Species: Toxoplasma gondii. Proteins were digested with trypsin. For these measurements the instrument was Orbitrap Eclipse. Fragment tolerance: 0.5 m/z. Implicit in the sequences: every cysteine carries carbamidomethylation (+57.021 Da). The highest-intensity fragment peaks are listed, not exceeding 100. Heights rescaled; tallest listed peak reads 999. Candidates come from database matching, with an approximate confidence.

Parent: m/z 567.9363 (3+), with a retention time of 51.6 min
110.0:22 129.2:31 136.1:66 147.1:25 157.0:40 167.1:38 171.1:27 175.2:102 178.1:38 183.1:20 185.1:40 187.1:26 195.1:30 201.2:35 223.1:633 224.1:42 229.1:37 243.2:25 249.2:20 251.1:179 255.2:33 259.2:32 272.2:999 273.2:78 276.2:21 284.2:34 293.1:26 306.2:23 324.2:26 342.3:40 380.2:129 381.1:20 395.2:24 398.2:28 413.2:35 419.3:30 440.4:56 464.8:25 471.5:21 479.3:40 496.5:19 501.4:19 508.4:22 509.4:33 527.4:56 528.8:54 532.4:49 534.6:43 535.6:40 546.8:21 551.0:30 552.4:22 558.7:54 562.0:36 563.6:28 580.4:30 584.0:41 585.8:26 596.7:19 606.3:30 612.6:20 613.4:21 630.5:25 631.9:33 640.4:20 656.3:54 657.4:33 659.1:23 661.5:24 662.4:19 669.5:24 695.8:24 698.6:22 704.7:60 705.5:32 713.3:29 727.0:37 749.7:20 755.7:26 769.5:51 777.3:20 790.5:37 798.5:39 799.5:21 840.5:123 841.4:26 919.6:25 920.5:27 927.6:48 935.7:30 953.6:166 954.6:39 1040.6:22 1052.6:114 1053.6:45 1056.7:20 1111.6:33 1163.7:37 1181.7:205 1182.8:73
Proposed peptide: EM[Oxidation]QLQHEEELLMR
Estimated confidence: 0.90
Monoisotopic mass: 1700.7862 Da; Error: +0.5 ppm; Matched intensity: 6%; Cleavages seen: 8 of 12; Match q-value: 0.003; Source protein: Uncharacterized protein (TGME49_224700, S8F0H4); Position in protein: 1111-1123; Protein's organism: Toxoplasma gondii
Fragment annotation: 110.0 imm H; 175.2 y(1); 306.2 y(2); 419.3 y(3); 532.4 y(4); 661.5 y(5); 790.5 y(6); 919.6 y(7); 1056.7 y(8)